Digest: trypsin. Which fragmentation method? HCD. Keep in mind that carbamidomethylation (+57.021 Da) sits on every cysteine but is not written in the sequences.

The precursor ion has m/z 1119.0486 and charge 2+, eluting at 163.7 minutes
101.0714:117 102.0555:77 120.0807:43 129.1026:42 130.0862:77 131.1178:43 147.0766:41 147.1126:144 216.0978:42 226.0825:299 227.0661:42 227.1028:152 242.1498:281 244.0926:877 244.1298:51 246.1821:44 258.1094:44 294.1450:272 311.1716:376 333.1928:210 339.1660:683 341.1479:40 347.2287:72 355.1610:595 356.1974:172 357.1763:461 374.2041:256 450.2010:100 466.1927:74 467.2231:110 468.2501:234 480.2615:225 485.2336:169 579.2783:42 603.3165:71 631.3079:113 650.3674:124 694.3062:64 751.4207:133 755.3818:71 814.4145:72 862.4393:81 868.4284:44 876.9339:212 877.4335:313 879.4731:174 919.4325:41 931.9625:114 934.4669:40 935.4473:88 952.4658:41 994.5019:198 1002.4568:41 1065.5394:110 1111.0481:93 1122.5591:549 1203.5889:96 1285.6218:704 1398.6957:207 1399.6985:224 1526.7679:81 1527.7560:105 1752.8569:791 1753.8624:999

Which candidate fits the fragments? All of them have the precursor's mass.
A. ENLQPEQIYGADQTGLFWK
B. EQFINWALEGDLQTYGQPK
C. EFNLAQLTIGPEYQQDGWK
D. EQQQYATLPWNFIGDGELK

The peptide is ENLQPEQIYGADQTGLFWK (A). Matched b and y fragment ions: 18 for A, 2 for B, 2 for C and 3 for D.

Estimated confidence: confident
Fragment matches: Q immonium (101.0714), a1 (102.0555), F immonium (120.0807), y1-H2O (129.1026), y1-NH3 (130.0862), y1 (147.1126), a2 (216.0978), b2-H2O (226.0825), b2-NH3 (227.0661), PE internal (227.1028), LQ internal (242.1498), b2 (244.0926), EQ internal (258.1094), y2 (333.1928), b3-H2O (339.1660), QPE internal (355.1610), b3 (357.1763), b4-H2O (467.2231), y3 (480.2615), b4 (485.2336), PEQIY internal (631.3079), y5 (650.3674), b6-NH3 (694.3062), y6 (751.4207), y13-NH3²⁺ (755.3818), y7-NH3 (862.4393), y15-NH3²⁺ (868.4284), y15²⁺ (876.9339), y15²⁺ iso1 (877.4335), y7 (879.4731), y16-H2O²⁺ (931.9625), b8-H2O (934.4669), b8-NH3 (935.4473), b8 (952.4658), y8 (994.5019), y9 (1065.5394), y10 (1122.5591), y11 (1285.6218), y12 (1398.6957), y12 iso1 (1399.6985), y13 (1526.7679), y15 (1752.8569), y15 iso1 (1753.8624)